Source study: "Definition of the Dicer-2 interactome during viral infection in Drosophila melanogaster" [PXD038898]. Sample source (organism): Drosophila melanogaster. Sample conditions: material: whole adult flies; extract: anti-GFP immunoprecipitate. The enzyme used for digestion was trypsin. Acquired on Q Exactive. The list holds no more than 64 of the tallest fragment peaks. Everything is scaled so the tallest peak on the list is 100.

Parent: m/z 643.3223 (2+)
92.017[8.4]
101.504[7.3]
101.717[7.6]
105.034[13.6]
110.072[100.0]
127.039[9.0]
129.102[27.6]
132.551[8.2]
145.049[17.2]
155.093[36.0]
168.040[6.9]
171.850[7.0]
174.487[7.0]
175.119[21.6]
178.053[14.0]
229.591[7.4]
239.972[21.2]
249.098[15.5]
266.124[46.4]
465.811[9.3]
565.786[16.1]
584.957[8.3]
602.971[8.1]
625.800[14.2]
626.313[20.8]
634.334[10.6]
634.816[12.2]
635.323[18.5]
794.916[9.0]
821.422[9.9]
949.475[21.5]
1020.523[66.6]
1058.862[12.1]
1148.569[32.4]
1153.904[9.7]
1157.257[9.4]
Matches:
1. HQAQQQYLNR, probability 99%
Monoisotopic mass: 1284.6323 Da; Precursor error: -1.8 ppm; Protein match: Protein cup (cup, Q9VMA3); Location: 987-996; Species: Drosophila melanogaster; Order not shown by the fragments: Q5-N9
Marked peaks: {"imm(H)": 110.072, "y1": 175.119, "b2-NH3": 249.098, "b2": 266.124, "prec-NH3++": 634.816, "prec-NH3++ M+1": 635.323, "y6": 821.422, "y7": 949.475, "y8": 1020.523, "y9": 1148.569}